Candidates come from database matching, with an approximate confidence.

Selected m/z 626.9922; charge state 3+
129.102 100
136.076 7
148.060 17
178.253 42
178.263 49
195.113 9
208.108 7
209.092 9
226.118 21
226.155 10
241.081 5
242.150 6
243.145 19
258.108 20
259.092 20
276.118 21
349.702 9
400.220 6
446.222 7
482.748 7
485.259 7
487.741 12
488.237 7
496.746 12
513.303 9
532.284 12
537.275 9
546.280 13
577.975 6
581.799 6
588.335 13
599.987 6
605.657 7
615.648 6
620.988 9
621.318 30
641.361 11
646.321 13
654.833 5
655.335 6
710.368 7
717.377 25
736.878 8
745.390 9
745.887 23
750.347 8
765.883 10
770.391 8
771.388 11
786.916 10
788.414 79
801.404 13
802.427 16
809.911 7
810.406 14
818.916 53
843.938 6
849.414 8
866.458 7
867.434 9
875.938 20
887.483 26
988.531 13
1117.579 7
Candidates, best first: {"KNPKFM(ox)ETVAEKALQE": 0.99}
PTMs: oxidation on M6
Formula: C82H135N21O27S
Error: -0.5 ppm
Bond coverage: 13 of 15
Measured neutral mass: 1877.955 Da
Residues whose order the peaks leave open: K4-M6
Fragment annotation: 148.060 y1 +E; 276.118 y2 +Q; 588.335 y5 +KAL; 717.377 y6 +E; 788.414 y7 +A; 887.483 y8 +V; 988.531 y9 +T; 1117.579 y10 +E; 770.391 y13^2 +KFM(ox); 818.916 y14^2 +P; 875.938 y15^2 +N; 243.145 b2 +KN; 446.222 b7^2; 496.746 b8^2 +T; 546.280 b9^2 +V; 581.799 b10^2 +A; 646.321 b11^2 +E; 710.368 b12^2 +K; 745.887 b13^2 +A; 802.427 b14^2 +L; 866.458 b15^2 +Q; 258.108 y2-H2O; 259.092 y2-NH3; 771.388 y7-NH3; 786.916 y14-CH4SO^2; 809.911 y14-H2O^2; 810.406 y14-NH3^2; 843.938 y15-CH4SO^2; 226.118 b2-NH3; 487.741 b8-H2O^2; 488.237 b8-NH3^2; 537.275 b9-H2O^2; 736.878 b13-H2O^2; 605.657 prec-CH4SO^3; 620.988 prec-H2O^3; 621.318 prec-NH3^3; 226.155 int PK; 242.150 int LQ; 400.220 int AEKA; 750.347 int PKFM(ox)ET

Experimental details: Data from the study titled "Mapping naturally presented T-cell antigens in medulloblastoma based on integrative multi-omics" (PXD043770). The specimen is from Homo sapiens. Enzyme field: none; sample not digested. The instrument in this experiment was Orbitrap Fusion Lumos; ions were fragmented by HCD.